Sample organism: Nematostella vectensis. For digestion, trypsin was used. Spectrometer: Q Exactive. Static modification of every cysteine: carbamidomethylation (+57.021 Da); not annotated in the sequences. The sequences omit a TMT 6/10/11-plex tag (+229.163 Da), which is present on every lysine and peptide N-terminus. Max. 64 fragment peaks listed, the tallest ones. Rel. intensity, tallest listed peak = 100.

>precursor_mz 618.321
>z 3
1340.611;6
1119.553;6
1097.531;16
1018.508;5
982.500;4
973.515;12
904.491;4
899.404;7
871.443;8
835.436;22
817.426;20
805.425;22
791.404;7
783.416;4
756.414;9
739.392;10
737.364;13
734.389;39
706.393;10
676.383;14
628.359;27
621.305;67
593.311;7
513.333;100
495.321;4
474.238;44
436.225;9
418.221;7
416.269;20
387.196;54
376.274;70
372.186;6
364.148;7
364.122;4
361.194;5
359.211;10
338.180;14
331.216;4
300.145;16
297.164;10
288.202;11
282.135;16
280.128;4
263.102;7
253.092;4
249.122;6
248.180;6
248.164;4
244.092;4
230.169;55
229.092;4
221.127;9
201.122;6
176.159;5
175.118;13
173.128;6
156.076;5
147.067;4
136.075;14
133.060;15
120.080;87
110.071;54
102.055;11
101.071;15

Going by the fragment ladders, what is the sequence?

In neutral form, the 3+ precursor at m/z 618.321 has a mass of 1851.941 Da.

y series read C-terminus first; origin at water plus a proton (19.018):
y1 376.274: +357.256 = K(+229.16)
y2 513.333: +137.059 = H
y3 628.359: +115.026 = D
y4 756.414: +128.055 = Q
y5 871.443: +115.029 = D
y6 1018.508: +147.065 = F
y7 1119.553: +101.045 = T
Gap from the last y ion to MH+: 733.40 = an unresolved gap

b-ion ladder, read starting at the N-terminus, from a single proton (1.007):
b1 359.211: +358.204 = E with the terminal +229.16
b2 474.238: +115.027 = D
b3 621.305: +147.067 = F
b4 734.389: +113.084 = L/I
b5 835.436: +101.047 = T
b6 982.500: +147.064 = F
b7 1097.531: +115.031 = D
b9 1340.611: +243.080 = tentatively D + Q, or E + N, order unknown
Gap between the last b ion and the whole peptide (MH+, less water): 494.33 = tentatively H + K(+229.16), order unknown

The matching peptide is EDFITFDQDHK; 1851.941 Da is its calculated mass. The ladders do not distinguish L from I.

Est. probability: 99%
What each peak is:
  101.071 Q immonium
  102.055 E immonium
  110.071 H immonium
  120.080 F immonium
  221.127 internal-TF-CO
  230.169 tag ion
  244.092 internal-DQ
  249.122 internal-TF
  253.092 internal-DH
  263.102 internal-DF
  331.216 a(1)
  359.211 b(1)
  364.148 internal-TFD
  376.274 y(1)
  436.225 y(5)²⁺
  474.238 b(2)
  495.321 y(2)-H2O
  513.333 y(2)
  593.311 a(3)
  621.305 b(3)
  628.359 y(3)
  706.393 a(4)
  734.389 b(4)
  739.392 y(4)-NH3
  756.414 y(4)
  817.426 b(5)-H2O
  835.436 b(5)
  871.443 y(5)
  982.500 b(6)
  1018.508 y(6)
  1097.531 b(7)
  1119.553 y(7)
  1340.611 b(9)